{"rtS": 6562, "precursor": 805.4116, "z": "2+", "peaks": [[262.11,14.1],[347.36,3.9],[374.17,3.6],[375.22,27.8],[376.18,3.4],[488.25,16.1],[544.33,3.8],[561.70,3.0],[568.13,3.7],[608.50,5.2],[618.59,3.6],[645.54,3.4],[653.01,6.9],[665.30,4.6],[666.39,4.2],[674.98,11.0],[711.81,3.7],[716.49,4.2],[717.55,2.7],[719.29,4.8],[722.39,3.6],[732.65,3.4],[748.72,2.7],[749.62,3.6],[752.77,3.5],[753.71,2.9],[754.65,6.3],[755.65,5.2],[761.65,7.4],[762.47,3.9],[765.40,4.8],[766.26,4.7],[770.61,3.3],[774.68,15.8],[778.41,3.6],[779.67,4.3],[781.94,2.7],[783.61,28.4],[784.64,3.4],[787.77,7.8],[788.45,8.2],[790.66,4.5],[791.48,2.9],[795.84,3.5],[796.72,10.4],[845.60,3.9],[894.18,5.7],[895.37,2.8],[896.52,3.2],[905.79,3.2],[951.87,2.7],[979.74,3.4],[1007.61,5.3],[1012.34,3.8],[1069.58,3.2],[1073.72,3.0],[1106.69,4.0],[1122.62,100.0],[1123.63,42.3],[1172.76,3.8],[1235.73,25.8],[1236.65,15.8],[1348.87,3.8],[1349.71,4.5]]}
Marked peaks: y(3) +INK = 374.17 | y(7) = 896.52 | y(9) +PE = 1122.62 | y(10) +L = 1235.73 | y(11) +I = 1348.87 | y(11) 2+ = 674.98 | b(2) +[Carbamidomethyl]-FG = 262.11 | b(3) +I = 375.22 | b(4) +L = 488.25 | b(10) = 1236.65 | b(11) +I = 1349.71 | y(6)-NH3 = 778.41 | y(8)-H2O = 1007.61 | a(3) = 347.36 | precursor-H2O 2+ = 796.72 | b(3) isotope = 376.18 | y(9) isotope = 1123.63
Suggested sequence: [Carbamidomethyl]-FGILPETEYEINK
P(correct): 75%
Measured neutral mass: 1608.809 Da

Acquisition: Sample from Staphylococcus aureus subsp. aureus str. Newman. Sample conditions: strain: Newman; material: cells; medium: chemically defined medium without methionine; treatment: methionine addition after methionine deprivation; dose: 10 mM methionine; time: 240 min after methionine addition; method: Orbitrap Elite, label-free. Digest: trypsin. Fragmentation: CID. Low-resolution MS/MS; allow 0.5 m/z on fragment masses.